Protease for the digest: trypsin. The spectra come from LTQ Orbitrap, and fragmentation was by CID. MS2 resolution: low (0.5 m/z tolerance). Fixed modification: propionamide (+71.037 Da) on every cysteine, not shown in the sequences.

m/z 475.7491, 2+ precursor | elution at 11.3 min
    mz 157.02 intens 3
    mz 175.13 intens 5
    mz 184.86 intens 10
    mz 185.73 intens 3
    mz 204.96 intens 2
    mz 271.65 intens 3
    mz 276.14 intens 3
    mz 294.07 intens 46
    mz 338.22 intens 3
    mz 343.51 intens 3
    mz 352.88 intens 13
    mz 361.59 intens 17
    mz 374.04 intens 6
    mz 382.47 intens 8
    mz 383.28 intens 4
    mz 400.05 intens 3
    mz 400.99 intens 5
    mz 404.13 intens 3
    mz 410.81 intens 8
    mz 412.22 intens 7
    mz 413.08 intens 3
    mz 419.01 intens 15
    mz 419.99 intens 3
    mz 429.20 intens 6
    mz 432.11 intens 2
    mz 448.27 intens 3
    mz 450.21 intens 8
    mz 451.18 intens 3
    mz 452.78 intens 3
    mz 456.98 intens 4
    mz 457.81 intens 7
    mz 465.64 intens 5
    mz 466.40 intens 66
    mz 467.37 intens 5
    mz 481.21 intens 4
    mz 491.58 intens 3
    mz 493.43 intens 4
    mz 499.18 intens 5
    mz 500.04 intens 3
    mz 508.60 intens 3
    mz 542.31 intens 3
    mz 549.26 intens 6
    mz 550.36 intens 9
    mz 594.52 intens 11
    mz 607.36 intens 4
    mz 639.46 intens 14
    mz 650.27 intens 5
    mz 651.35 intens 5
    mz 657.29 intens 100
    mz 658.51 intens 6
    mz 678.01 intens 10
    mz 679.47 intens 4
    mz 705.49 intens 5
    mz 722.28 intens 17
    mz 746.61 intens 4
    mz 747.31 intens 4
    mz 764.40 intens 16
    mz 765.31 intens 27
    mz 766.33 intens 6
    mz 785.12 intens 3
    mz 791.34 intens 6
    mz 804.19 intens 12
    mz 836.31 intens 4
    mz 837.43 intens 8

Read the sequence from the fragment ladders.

The 2+ precursor ion, m/z 475.7491, has neutral mass 949.484 Da.

y series, read from the C-terminus, beginning at water plus a proton (19.018):
y2 294.07: +275.05 = perhaps C(+71.04) + T, or F + K/Q, or K/Q + M(+15.99) (order unknown)
y ion 722.28: +428.21 = a gap (residues unknown)
y ion 837.43: +115.15 = D
How far from the last y ion to MH+? 113.06 = L/I

b series | from N-terminus | start H+ (1.007):
b ion 542.31: +541.30 = a gap (residues unknown)
b ion 657.29: +114.98 = D
b ion 804.19: +146.90 = F
Taking water and the last b ion from MH+ leaves 128.29 = K/Q

Between the cleavages of b 542.31 and y 722.28, by the precursor mass: 313.09 = a gap (residues unknown)

Sequence with mass gaps: LD[313.09 Da]DF(K/Q). Leu and Ile weigh the same, so both are written L.

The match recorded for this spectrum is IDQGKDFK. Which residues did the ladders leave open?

- QGK: calculated 313.175, observed 313.09
Peptide mass: 949.487 Da (calculated).

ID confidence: almost certain, 98%
Peak labels:
| m/z | ion |
|---|---|
| 657.29 | b6 |
| 466.40 | precursor-H2O++ |
| 294.07 | y2 |
| 361.59 | y6++ |
| 722.28 | y6 |
| 419.01 | y7++ |
| 352.88 | y6-H2O++ |
| 804.19 | b7 |
| 837.43 | y7 |
| 276.14 | y2-H2O |
| 542.31 | b5 |